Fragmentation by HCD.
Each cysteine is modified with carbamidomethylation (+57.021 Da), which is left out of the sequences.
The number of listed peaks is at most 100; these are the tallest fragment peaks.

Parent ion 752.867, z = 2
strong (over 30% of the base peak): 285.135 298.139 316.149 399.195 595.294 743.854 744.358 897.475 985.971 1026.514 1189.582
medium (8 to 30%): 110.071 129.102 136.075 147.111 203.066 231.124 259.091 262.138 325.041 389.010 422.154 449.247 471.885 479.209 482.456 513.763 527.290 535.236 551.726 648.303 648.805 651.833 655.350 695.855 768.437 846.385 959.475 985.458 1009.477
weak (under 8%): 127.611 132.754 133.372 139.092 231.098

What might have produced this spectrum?
DSIYEELQKHDK 99%

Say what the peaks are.
m/z 1189.582: y(9)
m/z 298.139: b(3)-H2O
m/z 1026.514: y(8)
m/z 595.294: y(9)(2+)
m/z 399.195: y(3)
m/z 897.475: y(7)
m/z 316.149: b(3)
m/z 744.358: parent-NH3(2+)
m/z 743.854: parent-H2O(2+)
m/z 651.833: y(10)(2+)
m/z 527.290: y(4)
m/z 203.066: b(2)
m/z 136.075: imm. Y
m/z 768.437: y(6)
m/z 655.350: y(5)
m/z 129.102: y(1)-H2O
m/z 262.138: y(2)
m/z 110.071: imm. H
m/z 513.763: y(8)(2+)
m/z 1009.477: y(8)-NH3
m/z 479.209: b(4)
m/z 535.236: internal IYEE
m/z 449.247: y(7)(2+)
m/z 422.154: internal YEE
m/z 259.091: internal EE
m/z 147.111: y(1)
m/z 231.098: internal EE-CO